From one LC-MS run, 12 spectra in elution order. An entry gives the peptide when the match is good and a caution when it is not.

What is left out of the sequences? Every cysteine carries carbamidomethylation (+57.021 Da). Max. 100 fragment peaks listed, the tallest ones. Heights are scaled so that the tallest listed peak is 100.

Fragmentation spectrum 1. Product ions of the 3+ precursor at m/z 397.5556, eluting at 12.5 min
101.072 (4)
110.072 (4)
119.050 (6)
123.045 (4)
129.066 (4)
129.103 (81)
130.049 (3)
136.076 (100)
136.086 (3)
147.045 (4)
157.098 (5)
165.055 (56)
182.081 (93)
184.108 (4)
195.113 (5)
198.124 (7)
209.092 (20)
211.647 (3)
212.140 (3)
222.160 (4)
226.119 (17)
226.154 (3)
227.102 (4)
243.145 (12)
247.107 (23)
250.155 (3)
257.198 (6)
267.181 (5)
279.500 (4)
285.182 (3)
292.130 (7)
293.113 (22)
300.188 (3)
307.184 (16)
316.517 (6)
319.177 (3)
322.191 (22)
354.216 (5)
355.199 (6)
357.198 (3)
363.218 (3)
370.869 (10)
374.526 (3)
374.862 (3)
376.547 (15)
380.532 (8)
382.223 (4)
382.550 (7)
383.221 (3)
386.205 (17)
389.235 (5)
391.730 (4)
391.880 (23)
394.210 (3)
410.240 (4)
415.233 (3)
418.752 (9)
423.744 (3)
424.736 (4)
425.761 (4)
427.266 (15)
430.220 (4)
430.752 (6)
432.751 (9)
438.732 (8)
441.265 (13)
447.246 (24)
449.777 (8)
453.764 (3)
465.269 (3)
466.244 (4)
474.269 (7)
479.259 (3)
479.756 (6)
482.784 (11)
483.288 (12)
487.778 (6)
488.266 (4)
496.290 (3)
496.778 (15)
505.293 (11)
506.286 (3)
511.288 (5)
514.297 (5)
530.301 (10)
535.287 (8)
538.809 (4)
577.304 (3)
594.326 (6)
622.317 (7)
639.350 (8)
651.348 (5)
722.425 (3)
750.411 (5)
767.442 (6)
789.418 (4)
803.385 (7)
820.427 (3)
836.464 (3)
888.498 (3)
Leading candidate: NKKPEKGVQY
Reliability: firm, 99%
Alternative assignments: none found
Modifications: none | Elemental formula: C53H87N15O16 | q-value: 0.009 | Protein's organism: Homo sapiens
Fragment ions: 182.081 = y1 | 594.326 = y5 | 820.427 = y7 | 538.809 = y9(2+) | 243.145 = b2 | 363.218 = b6(2+) | 391.730 = b7(2+) | 441.265 = b8(2+) | 505.293 = b9(2+) | 292.130 = y2-H2O | 293.113 = y2-NH3 | 577.304 = y5-NH3 | 466.244 = y8-NH3(2+) | 530.301 = y9-NH3(2+) | 226.119 = b2-NH3 | 354.216 = b3-NH3 | 383.221 = b7-NH3(2+) | 432.751 = b8-NH3(2+) | 496.290 = b9-H2O(2+) | 496.778 = b9-NH3(2+) | 391.880 = precursor-NH3(3+) | 355.199 = internal-KPE | 511.288 = internal-PEKGV | 639.350 = internal-PEKGVQ | 101.072 = imm Q | 136.076 = imm Y

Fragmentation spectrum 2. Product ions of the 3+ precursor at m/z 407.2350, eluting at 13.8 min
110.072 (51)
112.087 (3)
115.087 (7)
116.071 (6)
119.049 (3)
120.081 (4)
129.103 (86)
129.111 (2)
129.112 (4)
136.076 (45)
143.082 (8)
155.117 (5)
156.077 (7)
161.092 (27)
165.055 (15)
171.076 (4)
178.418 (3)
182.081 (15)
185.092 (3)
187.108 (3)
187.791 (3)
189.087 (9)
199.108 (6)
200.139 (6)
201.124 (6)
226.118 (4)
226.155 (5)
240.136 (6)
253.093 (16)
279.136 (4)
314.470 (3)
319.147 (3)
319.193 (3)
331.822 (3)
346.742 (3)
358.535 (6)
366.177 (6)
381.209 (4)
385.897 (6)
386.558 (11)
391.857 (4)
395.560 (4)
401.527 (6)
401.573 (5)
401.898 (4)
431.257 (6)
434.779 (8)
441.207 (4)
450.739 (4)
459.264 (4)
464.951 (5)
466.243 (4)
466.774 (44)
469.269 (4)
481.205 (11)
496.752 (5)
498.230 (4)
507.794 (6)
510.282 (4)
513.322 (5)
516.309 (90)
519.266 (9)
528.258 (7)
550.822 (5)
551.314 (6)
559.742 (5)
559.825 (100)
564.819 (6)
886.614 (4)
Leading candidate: TSVAARKRAPY
Reliability: firm, 98%
Alternative assignments: none found
Modifications: none | Elemental formula: C53H90N18O15 | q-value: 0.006 | Protein's organism: Homo sapiens
Fragment ions: 182.081 = y1 | 279.136 = y2 | 431.257 = y7(2+) | 466.774 = y8(2+) | 516.309 = y9(2+) | 559.825 = y10(2+) | 189.087 = b2 | 507.794 = y9-NH3(2+) | 550.822 = y10-H2O(2+) | 551.314 = y10-NH3(2+) | 171.076 = b2-H2O | 161.092 = a2 | 115.087 = internal-AA-CO | 143.082 = internal-AA | 187.108 = internal-SV | 112.087 = imm R-NH3 | 129.112 = imm R | 136.076 = imm Y

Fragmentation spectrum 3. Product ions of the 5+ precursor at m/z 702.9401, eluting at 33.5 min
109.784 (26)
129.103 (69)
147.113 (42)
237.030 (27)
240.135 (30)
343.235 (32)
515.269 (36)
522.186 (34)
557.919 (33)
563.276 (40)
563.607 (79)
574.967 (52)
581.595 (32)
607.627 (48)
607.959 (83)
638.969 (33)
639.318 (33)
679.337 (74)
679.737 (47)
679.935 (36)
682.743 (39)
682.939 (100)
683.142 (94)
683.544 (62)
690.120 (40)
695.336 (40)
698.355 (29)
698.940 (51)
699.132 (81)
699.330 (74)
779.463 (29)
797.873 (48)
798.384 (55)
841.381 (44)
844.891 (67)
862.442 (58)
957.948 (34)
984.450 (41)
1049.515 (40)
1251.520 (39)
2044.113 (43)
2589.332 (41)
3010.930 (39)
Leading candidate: no confident match

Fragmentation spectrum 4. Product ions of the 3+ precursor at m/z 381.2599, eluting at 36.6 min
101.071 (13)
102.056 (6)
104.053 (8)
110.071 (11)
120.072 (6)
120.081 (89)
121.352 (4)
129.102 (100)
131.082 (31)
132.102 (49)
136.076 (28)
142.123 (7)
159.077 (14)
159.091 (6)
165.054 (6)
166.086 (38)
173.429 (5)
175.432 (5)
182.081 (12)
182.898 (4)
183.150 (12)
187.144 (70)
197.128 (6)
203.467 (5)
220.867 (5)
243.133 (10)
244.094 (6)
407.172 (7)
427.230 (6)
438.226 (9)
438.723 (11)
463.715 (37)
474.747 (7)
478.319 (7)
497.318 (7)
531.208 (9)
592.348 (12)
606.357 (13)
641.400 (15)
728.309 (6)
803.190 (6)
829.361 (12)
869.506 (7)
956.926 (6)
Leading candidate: unidentified

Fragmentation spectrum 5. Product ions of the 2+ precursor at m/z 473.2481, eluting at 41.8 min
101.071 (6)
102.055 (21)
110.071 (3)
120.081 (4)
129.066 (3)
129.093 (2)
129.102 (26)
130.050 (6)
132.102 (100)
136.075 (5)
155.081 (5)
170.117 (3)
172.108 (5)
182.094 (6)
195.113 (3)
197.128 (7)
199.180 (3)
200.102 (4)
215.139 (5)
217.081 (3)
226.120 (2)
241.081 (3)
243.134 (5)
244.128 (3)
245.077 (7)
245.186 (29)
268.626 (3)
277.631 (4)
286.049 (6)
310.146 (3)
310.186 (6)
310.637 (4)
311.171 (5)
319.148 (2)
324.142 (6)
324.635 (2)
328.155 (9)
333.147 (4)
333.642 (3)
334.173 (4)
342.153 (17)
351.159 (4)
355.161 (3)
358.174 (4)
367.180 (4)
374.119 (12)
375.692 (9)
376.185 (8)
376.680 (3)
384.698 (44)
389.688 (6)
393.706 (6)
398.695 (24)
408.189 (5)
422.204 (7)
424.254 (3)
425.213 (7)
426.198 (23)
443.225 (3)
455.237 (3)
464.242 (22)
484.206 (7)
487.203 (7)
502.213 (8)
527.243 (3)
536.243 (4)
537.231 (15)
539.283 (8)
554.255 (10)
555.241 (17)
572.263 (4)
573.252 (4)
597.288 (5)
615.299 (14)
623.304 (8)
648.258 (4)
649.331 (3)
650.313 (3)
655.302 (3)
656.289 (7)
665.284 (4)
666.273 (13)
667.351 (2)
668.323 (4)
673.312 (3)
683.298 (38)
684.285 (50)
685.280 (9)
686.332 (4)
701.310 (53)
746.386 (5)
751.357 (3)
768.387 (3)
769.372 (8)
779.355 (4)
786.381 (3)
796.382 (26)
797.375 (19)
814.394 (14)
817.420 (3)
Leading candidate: QAKDEELL
Reliability: good, 95%
Alternative assignments: none found
Modifications: none | Elemental formula: C40H68N10O16 | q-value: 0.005 | Protein's organism: Homo sapiens
Fragment ions: 132.102 = y1 | 245.186 = y2 | 746.386 = y6 | 200.102 = b2 | 443.225 = b4 | 572.263 = b5 | 701.310 = b6 | 351.159 = b6(2+) | 814.394 = b7 | 182.094 = b2-H2O | 310.186 = b3-H2O | 311.171 = b3-NH3 | 425.213 = b4-H2O | 426.198 = b4-NH3 | 554.255 = b5-H2O | 555.241 = b5-NH3 | 277.631 = b5-H2O(2+) | 683.298 = b6-H2O | 684.285 = b6-NH3 | 342.153 = b6-H2O(2+) | 796.382 = b7-H2O | 797.375 = b7-NH3 | 398.695 = b7-H2O(2+) | 101.071 = a1 | 172.108 = a2 | 673.312 = a6 | 464.242 = precursor-H2O(2+) | 215.139 = internal-EL-CO | 217.081 = internal-DE-CO | 243.134 = internal-EL | 244.128 = internal-KD | 245.077 = internal-DE | 374.119 = internal-DEE | 487.203 = internal-DEEL | 502.213 = internal-KDEE | 102.055 = imm E

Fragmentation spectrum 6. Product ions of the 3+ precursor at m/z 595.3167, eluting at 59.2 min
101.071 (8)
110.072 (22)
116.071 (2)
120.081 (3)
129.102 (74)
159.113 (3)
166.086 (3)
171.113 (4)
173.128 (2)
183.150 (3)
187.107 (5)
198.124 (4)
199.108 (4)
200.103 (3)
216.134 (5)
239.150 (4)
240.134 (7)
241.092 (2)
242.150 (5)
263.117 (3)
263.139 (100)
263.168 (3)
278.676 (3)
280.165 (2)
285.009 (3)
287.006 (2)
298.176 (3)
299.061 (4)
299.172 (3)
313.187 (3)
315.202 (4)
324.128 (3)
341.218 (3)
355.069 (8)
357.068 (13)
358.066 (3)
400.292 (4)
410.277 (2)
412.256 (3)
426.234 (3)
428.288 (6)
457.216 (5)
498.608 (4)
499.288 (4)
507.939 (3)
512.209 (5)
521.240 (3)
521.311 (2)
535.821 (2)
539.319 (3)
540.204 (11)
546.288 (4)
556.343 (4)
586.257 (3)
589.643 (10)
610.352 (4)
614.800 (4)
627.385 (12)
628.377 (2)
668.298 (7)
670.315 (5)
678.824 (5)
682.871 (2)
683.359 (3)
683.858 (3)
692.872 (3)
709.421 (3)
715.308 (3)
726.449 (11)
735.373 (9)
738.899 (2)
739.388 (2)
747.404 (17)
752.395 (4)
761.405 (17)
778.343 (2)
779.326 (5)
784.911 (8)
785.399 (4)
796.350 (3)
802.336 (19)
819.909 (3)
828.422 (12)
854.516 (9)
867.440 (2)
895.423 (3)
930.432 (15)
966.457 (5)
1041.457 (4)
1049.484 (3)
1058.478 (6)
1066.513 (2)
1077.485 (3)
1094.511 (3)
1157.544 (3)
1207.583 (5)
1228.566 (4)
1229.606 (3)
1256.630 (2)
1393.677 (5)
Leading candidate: KSVIQAVQKSEEGHPF
Reliability: good, 90%
Alternative assignments: KSVLQAVQKTDEGHPF - speculative, 5%
The fragments do not clearly separate these candidates.
Modifications: none | Elemental formula: C79H126N22O25 | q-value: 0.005 | Protein's organism: Homo sapiens
Fragment ions, assuming the first: 166.086 = y1 | 263.139 = y2 | 457.216 = y4 | 586.257 = y5 | 715.308 = y6 | 802.336 = y7 | 930.432 = y8 | 1058.478 = y9 | 1157.544 = y10 | 614.800 = y11(2+) | 678.824 = y12(2+) | 735.373 = y13(2+) | 784.911 = y14(2+) | 828.422 = y15(2+) | 216.134 = b2 | 315.202 = b3 | 428.288 = b4 | 556.343 = b5 | 278.676 = b5(2+) | 627.385 = b6 | 726.449 = b7 | 854.516 = b8 | 692.872 = b13(2+) | 761.405 = b14(2+) | 1041.457 = y9-NH3 | 521.240 = y9-NH3(2+) | 670.315 = y12-NH3(2+) | 819.909 = y15-NH3(2+) | 198.124 = b2-H2O | 199.108 = b2-NH3 | 298.176 = b3-NH3 | 410.277 = b4-H2O | 539.319 = b5-NH3 | 610.352 = b6-NH3 | 709.421 = b7-NH3 | 752.395 = b14-H2O(2+) | 400.292 = a4 | 589.643 = precursor-NH3(3+) | 159.113 = internal-SV-CO | 171.113 = internal-AV | 187.107 = internal-SV | 200.103 = internal-QA | 242.150 = internal-IQ | 299.172 = internal-QAV | 313.187 = internal-IQA | 324.128 = internal-EGH | 341.218 = internal-VIQ | 412.256 = internal-VIQA | 101.071 = imm Q | 110.072 = imm H | 120.081 = imm F

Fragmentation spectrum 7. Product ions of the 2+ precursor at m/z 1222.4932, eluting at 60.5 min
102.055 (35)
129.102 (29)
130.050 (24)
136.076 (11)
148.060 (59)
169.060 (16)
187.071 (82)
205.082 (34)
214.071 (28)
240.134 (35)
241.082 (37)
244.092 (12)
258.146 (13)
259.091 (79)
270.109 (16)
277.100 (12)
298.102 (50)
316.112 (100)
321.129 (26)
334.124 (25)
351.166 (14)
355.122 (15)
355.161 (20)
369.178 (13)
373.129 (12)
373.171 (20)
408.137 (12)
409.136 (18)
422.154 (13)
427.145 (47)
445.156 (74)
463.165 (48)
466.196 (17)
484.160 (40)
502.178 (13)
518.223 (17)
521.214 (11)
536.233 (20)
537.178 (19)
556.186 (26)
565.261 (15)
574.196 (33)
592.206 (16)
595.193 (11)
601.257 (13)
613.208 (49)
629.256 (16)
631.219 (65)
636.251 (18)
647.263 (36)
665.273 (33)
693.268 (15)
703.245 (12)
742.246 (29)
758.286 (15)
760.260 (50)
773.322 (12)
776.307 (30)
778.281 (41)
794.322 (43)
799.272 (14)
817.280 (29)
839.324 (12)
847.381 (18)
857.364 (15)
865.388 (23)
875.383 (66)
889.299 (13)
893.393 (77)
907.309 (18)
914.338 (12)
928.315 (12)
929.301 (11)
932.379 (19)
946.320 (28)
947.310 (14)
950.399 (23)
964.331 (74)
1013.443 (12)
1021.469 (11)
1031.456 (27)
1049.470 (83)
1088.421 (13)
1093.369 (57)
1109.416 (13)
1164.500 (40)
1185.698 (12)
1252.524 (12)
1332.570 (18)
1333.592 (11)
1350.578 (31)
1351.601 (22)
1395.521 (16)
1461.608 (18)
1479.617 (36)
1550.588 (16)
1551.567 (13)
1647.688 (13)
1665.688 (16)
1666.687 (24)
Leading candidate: no confident match

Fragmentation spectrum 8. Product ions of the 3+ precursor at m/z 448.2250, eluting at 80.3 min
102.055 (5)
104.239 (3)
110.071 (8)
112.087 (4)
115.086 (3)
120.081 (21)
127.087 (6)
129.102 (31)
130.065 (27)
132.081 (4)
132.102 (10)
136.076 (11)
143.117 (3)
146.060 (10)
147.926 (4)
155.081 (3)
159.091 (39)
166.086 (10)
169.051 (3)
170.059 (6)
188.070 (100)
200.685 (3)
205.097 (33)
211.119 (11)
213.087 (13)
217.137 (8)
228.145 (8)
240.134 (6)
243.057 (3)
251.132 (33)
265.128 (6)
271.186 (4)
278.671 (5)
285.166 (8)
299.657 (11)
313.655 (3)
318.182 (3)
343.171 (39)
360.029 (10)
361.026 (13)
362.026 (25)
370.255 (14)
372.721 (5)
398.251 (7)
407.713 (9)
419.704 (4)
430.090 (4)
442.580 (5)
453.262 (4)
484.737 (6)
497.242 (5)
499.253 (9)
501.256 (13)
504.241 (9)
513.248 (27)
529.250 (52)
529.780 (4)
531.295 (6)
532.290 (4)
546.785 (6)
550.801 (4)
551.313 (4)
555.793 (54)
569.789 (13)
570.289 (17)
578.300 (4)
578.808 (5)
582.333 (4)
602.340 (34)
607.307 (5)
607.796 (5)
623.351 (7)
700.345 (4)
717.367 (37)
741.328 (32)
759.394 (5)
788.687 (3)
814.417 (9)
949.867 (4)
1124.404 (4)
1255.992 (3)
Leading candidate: unidentified

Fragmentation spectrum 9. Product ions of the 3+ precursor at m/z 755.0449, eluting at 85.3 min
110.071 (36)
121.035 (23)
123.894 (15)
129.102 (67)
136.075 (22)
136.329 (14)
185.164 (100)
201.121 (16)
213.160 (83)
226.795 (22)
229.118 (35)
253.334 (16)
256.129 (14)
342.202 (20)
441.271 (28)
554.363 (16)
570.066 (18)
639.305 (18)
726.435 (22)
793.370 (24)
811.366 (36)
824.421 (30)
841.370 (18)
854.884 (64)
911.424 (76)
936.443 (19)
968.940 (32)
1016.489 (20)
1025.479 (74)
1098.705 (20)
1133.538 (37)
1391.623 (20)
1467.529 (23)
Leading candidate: unassigned

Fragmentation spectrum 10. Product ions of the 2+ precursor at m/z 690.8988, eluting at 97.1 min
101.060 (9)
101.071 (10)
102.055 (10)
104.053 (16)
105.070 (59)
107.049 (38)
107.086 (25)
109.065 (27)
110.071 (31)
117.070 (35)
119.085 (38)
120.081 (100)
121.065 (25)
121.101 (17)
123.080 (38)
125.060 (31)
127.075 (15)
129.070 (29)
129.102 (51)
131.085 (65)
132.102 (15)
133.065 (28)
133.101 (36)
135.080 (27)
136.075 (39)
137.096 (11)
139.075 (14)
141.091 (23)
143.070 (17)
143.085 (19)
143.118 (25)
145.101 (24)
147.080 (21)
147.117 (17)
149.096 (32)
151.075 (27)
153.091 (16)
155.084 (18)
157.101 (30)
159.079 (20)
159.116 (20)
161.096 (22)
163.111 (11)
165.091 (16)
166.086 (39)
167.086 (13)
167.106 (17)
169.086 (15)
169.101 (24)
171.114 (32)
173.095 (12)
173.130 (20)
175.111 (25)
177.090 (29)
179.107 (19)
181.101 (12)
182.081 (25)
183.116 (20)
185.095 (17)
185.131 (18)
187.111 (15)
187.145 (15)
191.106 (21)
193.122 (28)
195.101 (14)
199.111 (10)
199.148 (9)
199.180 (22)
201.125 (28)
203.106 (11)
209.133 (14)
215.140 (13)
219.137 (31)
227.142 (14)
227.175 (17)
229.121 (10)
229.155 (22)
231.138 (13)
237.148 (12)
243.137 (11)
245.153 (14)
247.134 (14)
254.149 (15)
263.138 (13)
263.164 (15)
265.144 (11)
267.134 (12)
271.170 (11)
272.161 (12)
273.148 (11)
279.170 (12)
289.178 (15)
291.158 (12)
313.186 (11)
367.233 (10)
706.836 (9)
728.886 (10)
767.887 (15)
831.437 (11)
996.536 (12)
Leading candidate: unassigned

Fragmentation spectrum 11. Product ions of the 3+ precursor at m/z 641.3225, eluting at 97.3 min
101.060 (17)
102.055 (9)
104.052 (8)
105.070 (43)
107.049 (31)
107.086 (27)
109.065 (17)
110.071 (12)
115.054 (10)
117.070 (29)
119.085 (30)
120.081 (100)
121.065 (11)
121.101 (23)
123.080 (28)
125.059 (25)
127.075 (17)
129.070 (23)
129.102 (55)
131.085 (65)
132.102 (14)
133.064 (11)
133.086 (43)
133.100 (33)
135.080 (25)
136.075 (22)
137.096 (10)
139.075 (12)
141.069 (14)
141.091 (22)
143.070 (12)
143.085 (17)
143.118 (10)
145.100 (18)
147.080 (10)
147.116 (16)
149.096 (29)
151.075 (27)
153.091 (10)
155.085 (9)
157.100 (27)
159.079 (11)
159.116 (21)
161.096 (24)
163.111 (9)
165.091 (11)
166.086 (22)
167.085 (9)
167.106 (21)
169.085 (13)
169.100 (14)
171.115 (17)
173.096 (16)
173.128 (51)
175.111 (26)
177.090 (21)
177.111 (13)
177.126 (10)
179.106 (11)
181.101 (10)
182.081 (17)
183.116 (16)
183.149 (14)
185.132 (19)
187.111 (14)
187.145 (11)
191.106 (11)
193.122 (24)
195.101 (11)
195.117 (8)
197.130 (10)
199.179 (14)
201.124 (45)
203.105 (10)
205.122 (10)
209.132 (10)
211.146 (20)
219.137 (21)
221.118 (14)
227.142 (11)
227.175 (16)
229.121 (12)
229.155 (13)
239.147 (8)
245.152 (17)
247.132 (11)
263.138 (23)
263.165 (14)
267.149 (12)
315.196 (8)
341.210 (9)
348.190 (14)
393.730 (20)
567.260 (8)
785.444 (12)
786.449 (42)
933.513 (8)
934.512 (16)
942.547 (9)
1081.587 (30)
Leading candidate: no confident match

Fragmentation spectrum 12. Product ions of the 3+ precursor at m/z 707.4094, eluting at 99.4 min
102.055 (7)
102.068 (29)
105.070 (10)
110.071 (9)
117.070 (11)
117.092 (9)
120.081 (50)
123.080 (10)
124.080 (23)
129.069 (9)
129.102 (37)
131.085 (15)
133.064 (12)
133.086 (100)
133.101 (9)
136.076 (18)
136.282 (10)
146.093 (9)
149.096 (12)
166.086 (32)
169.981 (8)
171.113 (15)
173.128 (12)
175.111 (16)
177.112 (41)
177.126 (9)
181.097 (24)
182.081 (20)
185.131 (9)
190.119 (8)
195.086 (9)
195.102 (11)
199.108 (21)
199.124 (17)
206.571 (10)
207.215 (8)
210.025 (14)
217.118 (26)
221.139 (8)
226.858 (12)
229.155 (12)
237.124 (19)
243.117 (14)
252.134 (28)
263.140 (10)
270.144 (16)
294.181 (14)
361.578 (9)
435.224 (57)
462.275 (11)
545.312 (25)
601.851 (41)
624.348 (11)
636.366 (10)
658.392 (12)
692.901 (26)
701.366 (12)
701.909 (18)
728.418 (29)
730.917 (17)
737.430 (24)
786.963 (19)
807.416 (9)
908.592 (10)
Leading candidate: NKVLGHVNNILISAVLPTAF
Reliability: good, 90%
Alternative assignments: none found
Modifications: none | Elemental formula: C98H162N26O26 | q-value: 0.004 | Protein's organism: Homo sapiens
Fragment ions: 166.086 = y1 | 237.124 = y2 | 435.224 = y4 | 545.312 = b10(2+) | 601.851 = b11(2+) | 658.392 = b12(2+) | 701.909 = b13(2+) | 737.430 = b14(2+) | 786.963 = b15(2+) | 692.901 = b13-H2O(2+) | 728.418 = b14-H2O(2+) | 252.134 = internal-PTA-H2O | 270.144 = internal-PTA | 110.071 = imm H | 120.081 = imm F

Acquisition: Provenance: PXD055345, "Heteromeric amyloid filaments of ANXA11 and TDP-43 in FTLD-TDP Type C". Biological source: Homo sapiens. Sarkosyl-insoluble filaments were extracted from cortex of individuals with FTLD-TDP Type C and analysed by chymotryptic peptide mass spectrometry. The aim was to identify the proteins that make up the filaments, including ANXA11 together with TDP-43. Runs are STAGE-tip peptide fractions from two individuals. Sample conditions: material: prefrontal cortex, sarkosyl-insoluble filament extract; clinical group: FTLD-TDP type C; extract: sarkosyl-insoluble, chymotrypsin digest; fraction: 5. The protease used was chymotrypsin. Peptides were fragmented with HCD and the spectra were recorded on Q Exactive Plus.